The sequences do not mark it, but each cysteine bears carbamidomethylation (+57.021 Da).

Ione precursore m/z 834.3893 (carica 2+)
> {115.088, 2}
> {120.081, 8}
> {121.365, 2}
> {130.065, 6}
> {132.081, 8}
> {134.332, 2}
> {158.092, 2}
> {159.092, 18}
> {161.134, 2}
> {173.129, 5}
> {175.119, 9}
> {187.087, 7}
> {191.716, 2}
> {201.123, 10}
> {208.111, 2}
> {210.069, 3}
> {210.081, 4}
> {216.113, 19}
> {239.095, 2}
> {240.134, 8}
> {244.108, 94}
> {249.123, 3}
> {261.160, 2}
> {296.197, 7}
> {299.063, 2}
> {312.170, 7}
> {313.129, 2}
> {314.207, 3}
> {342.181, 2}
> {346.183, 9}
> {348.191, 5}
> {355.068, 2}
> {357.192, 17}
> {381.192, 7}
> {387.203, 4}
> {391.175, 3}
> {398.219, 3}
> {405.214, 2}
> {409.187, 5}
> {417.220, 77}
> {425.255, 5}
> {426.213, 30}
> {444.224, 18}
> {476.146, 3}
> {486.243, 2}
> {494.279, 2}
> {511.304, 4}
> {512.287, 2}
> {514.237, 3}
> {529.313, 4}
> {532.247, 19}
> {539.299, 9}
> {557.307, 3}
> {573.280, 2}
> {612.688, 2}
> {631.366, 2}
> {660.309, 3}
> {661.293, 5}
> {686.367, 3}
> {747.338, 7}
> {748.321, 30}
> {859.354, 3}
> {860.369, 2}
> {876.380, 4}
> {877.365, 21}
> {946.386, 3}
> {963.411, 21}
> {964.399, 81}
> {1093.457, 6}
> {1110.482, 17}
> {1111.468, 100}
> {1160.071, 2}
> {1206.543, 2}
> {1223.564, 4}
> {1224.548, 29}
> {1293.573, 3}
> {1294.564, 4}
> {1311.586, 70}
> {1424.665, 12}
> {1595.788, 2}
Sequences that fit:
* GWLSLFSESEN(deam)AGNR - secure
PTMs: deamidation on N11
Calculated monoisotopic mass: 1666.7587 Da
Precursor error: +3.2 ppm
Matched intensity: 80%
Cleavages seen: 12 of 14
Protein match: Ammonia monooxygenase subunit B (amoB, A0A060HVN7)
Position in protein: 76-90
Organism: Nitrososphaera viennensis
Precursor neutral mass: 1666.764 Da
Residues the ladder does not order: G1-W2, G13-N14
What each peak is:
| m/z | ion |
|---|---|
| 120.081 | imm. F |
| 158.092 | y1-NH3 |
| 159.092 | imm. W |
| 173.129 | internal LS-CO |
| 175.119 | y1 |
| 201.123 | internal LS |
| 216.113 | a2 |
| 244.108 | b2 |
| 261.160 | internal LF |
| 296.197 | internal LSL-H2O |
| 314.207 | internal LSL |
| 346.183 | y3 |
| 348.191 | internal SLF |
| 357.192 | b3 |
| 387.203 | internal WLS |
| 417.220 | y4 |
| 426.213 | b4-H2O |
| 444.224 | b4 |
| 529.313 | a5 |
| 532.247 | y5 |
| 539.299 | b5-H2O |
| 557.307 | b5 |
| 661.293 | y6 |
| 686.367 | b6-H2O |
| 748.321 | y7 |
| 859.354 | y8-H2O |
| 877.365 | y8 |
| 946.386 | y9-H2O |
| 964.399 | y9 |
| 1093.457 | y10-H2O |
| 1111.468 | y10 |
| 1206.543 | y11-H2O |
| 1224.548 | y11 |
| 1293.573 | y12-H2O |
| 1294.564 | y12-NH3 |
| 1311.586 | y12 |
| 1424.665 | y13 |

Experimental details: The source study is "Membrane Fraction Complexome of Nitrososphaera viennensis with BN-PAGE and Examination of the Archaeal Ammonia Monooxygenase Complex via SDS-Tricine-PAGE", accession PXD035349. The sample originates from Nitrososphaera viennensis EN76. Sample conditions: strain: EN76; material: membrane fraction; medium: freshwater medium with ammonium chloride and pyruvate; setting: continuous bioreactor culture; extract: n-dodecyl-beta-D-maltoside solubilised membrane proteins, gel bands. Peptides were generated by digestion with trypsin. Analysis was carried out on Q Exactive HF. Fragments with a clear isotope pattern were recalculated as singly charged ions.